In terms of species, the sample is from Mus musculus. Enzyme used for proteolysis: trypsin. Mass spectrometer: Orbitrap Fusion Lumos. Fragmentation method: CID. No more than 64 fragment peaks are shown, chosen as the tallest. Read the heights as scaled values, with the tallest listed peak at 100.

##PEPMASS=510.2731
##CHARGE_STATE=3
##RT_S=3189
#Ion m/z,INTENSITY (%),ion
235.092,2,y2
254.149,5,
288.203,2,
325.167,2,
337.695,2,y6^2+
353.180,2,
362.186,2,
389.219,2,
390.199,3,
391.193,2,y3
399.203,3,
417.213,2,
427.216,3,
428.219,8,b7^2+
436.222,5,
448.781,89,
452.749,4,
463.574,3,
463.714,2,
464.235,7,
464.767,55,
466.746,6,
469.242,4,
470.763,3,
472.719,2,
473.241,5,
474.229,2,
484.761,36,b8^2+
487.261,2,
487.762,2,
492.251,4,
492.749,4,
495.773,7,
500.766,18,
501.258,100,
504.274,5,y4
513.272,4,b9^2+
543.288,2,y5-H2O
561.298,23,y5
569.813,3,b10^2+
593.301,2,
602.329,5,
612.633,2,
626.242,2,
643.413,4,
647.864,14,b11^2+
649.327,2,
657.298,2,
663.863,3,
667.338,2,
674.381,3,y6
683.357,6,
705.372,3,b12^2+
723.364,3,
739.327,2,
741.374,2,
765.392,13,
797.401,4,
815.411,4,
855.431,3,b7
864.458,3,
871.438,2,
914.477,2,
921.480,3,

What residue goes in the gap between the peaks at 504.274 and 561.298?
The step is 57.024; glycine (G) has residue mass 57.021 and matches it.

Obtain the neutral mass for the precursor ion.
The value is 1527.797 Da, the product of (m/z − 1.00728) and 3.

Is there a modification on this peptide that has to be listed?
Yes, the peptide carries deamidation on N12.

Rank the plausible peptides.
RQELEQALGIRN[Deamidated]T (95%)